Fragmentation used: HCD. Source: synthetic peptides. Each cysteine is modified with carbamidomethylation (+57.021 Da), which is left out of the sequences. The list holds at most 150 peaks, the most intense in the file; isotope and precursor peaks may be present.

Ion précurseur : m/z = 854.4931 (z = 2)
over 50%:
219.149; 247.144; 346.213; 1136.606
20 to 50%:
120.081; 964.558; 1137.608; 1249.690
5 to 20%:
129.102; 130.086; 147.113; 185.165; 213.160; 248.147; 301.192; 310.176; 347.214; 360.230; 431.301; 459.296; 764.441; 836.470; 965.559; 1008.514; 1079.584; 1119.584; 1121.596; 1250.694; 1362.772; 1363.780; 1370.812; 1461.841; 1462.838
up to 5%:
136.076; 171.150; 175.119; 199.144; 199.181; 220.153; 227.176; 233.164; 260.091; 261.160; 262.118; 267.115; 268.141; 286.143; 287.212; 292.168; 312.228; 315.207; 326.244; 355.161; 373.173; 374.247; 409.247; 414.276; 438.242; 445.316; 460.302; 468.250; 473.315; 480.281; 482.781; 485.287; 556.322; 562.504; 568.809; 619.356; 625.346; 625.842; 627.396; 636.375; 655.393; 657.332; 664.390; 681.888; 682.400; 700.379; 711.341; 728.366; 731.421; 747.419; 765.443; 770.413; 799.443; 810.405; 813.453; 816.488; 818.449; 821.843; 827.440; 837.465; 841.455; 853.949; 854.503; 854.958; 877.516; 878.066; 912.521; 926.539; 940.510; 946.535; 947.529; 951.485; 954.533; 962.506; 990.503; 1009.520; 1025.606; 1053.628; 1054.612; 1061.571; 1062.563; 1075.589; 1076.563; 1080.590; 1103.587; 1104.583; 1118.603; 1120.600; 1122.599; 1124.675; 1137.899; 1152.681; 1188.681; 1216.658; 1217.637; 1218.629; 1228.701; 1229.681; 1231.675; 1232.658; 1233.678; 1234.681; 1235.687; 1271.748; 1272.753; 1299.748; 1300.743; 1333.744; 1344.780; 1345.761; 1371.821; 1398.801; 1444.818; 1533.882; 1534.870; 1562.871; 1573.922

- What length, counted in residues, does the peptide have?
  It contains 15 residues.

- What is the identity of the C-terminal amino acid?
  The residue is lysine (K).

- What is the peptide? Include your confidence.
  FVVILGDSIQRAVYK
Confidence: 99%

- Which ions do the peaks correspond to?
  247.144 -> b2, 1136.606 -> y10, 346.213 -> b3, 219.149 -> a2, 1249.690 -> y11, 964.558 -> y8, 120.081 -> imm. F, 1137.608 -> y10 M+1, 1362.772 -> y12, 1250.694 -> y11 M+1, 185.165 -> internal VI-CO, 310.176 -> y2, 965.559 -> y8 M+1, 1461.841 -> y13, 213.160 -> internal VI, 129.102 -> y1-H2O, 1363.780 -> y12 M+1, 1079.584 -> y9, 459.296 -> b4, 147.113 -> y1, 248.147 -> b2 M+1, 1370.812 -> a13, 431.301 -> a4, 1462.838 -> y13 M+1, 347.214 -> b3 M+1, 1119.584 -> y10-NH3, 764.441 -> y6, 130.086 -> y1-NH3, 136.076 -> imm. Y, 1232.658 -> y11-NH3, 1118.603 -> y10-H2O, 947.529 -> y8-NH3, 312.228 -> internal VVI, 625.346 -> y11^2, 199.181 -> internal IL-CO, 1231.675 -> y11-H2O, 220.153 -> a2 M+1, 1371.821 -> a13 M+1, 199.144 -> internal VV, 326.244 -> internal VIL, 227.176 -> internal IL, 1080.590 -> y9 M+1, 480.281 -> y4, 747.419 -> y6-NH3, 409.247 -> y3, 681.888 -> y12^2, 292.168 -> y2-H2O, 568.809 -> y10^2, 1228.701 -> b11, 1061.571 -> y9-H2O, 1299.748 -> b12, 625.842 -> y11^2 M+1, 1271.748 -> a12, 731.421 -> y13^2, 373.173 -> internal LGDS, 813.453 -> b8-H2O, 765.443 -> y6 M+1, 1444.818 -> y13-NH3, 1272.753 -> a12 M+1, 619.356 -> y5-NH3, 1300.743 -> b12 M+1, 482.781 -> y8^2, 926.539 -> b9-H2O, 1398.801 -> b13, 171.150 -> internal VV-CO, 460.302 -> b4 M+1

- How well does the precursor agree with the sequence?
  m/z calculated: 854.4932. Resulting error: -0.2 ppm.

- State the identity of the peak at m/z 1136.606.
  Ion: y10. m/z: 1136.606. Corresponds to the last 10 residues (GDSIQRAVYK), charge 1+.